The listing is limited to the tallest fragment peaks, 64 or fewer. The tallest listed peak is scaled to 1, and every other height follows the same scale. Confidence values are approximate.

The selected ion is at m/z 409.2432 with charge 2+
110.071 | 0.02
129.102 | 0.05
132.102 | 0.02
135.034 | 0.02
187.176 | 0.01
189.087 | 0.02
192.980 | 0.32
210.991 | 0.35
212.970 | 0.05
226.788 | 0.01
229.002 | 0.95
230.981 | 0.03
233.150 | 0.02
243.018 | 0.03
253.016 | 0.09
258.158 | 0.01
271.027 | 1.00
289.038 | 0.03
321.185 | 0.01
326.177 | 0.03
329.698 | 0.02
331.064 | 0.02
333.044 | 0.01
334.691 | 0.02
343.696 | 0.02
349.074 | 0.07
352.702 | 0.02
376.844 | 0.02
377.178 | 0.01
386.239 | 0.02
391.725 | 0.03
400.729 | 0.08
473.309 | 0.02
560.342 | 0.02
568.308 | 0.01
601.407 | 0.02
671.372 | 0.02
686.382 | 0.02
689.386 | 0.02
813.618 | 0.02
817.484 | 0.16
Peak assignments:
y1 132.102
y2 233.150
y6 560.342
y7 689.386
b3 386.239
b7 686.382
b7++ 343.696
y7-H2O 671.372
b6-NH3 568.308
b7-H2O++ 334.691
p-NH3++ 400.729
p 817.484
Best match: KEKAGATL
Confidence: moderate, 80%
Alternative assignments: KEAKQTL (very low, 5%)
The fragments do not clearly separate these candidates.
Observed mass: 816.472 Da

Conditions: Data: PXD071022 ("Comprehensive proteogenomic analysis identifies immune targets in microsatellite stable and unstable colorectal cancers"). The sample analysed here came from Homo sapiens. Sample details: material: primary tumor tissue (large intestine); clinical group: colorectal adenocarcinoma; extract: HLA class I peptides (W6/32 immunoprecipitation). The peptides were not produced by a protease digestion step. Instrument: Orbitrap Ascend.